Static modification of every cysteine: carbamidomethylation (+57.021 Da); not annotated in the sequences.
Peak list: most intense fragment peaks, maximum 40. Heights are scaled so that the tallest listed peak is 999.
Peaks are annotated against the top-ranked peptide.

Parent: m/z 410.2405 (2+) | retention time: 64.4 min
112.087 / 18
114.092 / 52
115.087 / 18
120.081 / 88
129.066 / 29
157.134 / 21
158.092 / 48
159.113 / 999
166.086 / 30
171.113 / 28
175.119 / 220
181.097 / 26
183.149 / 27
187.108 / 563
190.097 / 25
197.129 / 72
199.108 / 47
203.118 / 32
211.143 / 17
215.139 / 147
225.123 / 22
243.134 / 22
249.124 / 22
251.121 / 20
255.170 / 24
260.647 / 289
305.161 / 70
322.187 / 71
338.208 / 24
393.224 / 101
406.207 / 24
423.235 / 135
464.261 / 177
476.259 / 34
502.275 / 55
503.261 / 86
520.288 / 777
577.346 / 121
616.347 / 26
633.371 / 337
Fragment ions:
m/z 175.12: y1 +R
m/z 322.19: y2 +F
m/z 423.24: y3 +T
m/z 520.29: y4 +P
m/z 260.65: y4(2+)
m/z 633.37: y5 +L
m/z 187.11: b2 +SV
m/z 158.09: y1-NH3
m/z 305.16: y2-NH3
m/z 406.21: y3-NH3
m/z 502.28: y4-H2O
m/z 503.26: y4-NH3
m/z 616.35: y5-NH3
m/z 159.11: a2
m/z 171.11: internal-PT-CO
m/z 181.10: internal-PT-H2O
m/z 183.15: internal-LP-CO
m/z 199.11: internal-PT
m/z 211.14: internal-LP
m/z 249.12: internal-TF
m/z 112.09: R-NH3 immonium
m/z 120.08: F immonium
Interpretation: SVLPTFR (99%)
Chemical formula: C38H62N10O10; Bonds covered: 5 of 6; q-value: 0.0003; From protein: Dynein 16 kDa light chain, flagellar outer arm (Q39592); Position in protein: 42-48; Taxon: Chlamydomonas reinhardtii

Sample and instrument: Taxonomy: Chlamydomonas reinhardtii. Sample details: strain: 21gr (CC-1690, mt+); genotype: wild type; material: cilia. Digest: trypsin. For these measurements the instrument was Q Exactive HF and fragmentation was done by HCD.